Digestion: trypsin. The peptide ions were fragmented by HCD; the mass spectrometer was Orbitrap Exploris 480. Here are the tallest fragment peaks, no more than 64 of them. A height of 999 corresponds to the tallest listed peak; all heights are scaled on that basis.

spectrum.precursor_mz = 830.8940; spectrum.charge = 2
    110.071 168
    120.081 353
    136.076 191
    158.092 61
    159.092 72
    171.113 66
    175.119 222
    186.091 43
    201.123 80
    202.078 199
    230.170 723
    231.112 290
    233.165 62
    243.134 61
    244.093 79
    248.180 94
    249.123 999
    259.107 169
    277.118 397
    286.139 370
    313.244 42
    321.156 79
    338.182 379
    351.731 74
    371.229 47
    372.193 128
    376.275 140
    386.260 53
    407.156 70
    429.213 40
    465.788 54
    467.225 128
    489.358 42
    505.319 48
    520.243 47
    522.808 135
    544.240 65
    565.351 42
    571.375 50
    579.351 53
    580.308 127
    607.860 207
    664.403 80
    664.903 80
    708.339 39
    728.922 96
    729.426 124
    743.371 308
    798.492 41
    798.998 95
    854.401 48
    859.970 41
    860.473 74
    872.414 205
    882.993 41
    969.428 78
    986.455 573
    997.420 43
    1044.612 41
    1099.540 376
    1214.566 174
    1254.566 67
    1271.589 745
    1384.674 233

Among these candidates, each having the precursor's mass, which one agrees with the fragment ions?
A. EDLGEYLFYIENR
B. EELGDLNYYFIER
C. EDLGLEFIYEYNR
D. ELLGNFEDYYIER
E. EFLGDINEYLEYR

E, peptide EFLGDINEYLEYR. Ion matches (b and y): 1 for A, 1 for B, 2 for C, 4 for D and 12 for E.

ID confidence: 0.99
Matched peaks:
175.119 y1 +R
338.182 y2 +Y
467.225 y3 +E
580.308 y4 +L
743.371 y5 +Y
872.414 y6 +E
986.455 y7 +N
1099.540 y8 +I
1214.566 y9 +D
1271.589 y10 +G
1384.674 y11 +L
277.118 b2 +EF
158.092 y1-NH3
321.156 y2-NH3
854.401 y6-H2O
969.428 y7-NH3
1254.566 y10-NH3
259.107 b2-H2O
372.193 b3-H2O
429.213 b4-H2O
544.240 b5-H2O
249.123 a2
171.113 int(LG)
243.134 int(LE)
244.093 int(NE)
286.139 int(LGD)
407.156 int(NEY)
520.243 int(INEY)
120.081 imm F
136.076 imm Y